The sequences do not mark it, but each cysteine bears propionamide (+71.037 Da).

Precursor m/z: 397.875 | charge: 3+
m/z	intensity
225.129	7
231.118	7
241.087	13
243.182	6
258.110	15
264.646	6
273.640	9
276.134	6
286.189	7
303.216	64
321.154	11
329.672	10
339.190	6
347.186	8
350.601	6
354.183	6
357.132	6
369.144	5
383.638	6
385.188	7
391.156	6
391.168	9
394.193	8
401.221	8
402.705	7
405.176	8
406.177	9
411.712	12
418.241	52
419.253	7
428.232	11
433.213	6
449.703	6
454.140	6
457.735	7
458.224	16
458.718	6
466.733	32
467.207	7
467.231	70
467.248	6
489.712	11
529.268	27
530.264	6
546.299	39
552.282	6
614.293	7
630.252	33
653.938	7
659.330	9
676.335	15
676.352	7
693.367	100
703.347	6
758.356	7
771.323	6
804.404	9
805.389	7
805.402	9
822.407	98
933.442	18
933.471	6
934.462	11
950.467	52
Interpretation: AGIQEFQDKR
Confidence in the match: firm
Matched intensity: 66%
Cleavages seen: 6 of 9
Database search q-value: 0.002
Protein: Synaptojanin-1 (SYNJ1, O43426)
Position in protein: 569-578
Organism: Homo sapiens
Precursor neutral mass: 1190.603 Da
Peptide ends: one end was not made by the enzyme
Identified fragments: y2 303.216; y3 418.241; y4 546.299; y5 693.367; y5(2+) 347.186; y6 822.407; y6(2+) 411.712; y7 950.467; y2-NH3 286.189; y3-NH3 401.221; y4-NH3 529.268; y4-H2O(2+) 264.646; y5-NH3 676.335; y6-H2O 804.404; y6-NH3 805.389; y6-H2O(2+) 402.705; y7-NH3 933.442; y7-H2O(2+) 466.733; y7-NH3(2+) 467.231; y9-NH3(2+) 552.282; internal-QE 258.110; internal-FQ 276.134; internal-QEF 405.176

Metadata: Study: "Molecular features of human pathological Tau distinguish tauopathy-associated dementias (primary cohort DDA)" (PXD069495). Material from Homo sapiens was analysed. The digestion used trypsin. The measurements were made on timsTOF Pro.